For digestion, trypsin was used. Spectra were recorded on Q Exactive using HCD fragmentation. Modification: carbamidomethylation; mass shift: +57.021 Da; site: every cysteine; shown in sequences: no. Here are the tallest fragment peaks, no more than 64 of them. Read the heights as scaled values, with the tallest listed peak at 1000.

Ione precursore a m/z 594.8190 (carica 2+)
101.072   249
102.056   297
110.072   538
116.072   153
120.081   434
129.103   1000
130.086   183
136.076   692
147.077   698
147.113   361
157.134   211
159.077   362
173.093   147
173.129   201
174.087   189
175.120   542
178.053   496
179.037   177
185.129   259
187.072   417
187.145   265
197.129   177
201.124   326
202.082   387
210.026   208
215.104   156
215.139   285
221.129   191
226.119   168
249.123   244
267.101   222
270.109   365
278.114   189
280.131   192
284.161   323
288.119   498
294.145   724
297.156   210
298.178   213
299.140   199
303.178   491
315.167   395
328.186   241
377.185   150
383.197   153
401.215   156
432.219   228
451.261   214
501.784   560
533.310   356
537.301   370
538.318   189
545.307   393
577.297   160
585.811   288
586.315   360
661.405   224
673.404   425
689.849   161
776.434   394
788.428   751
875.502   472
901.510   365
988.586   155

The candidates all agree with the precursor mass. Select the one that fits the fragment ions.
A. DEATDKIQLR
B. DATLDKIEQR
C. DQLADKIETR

B: DATLDKIEQR. Matching the b and y ions to the spectrum gives 2 for A, 12 for B and 2 for C.

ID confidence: secure
Fragment matches: 101.072 imm. Q, 102.056 imm. E, 159.077 a2+, 175.120 y1+, 187.072 b2+, 270.109 b3-H2O+, 288.119 b3+, 303.178 y2+, 383.197 b4-H2O+, 432.219 y3+, 451.261 y7++, 501.784 y8++, 537.301 y9++, 545.307 y4+, 585.811 p-H2O++, 586.315 p-H2O++ isotope, 673.404 y5+, 788.428 y6+, 901.510 y7+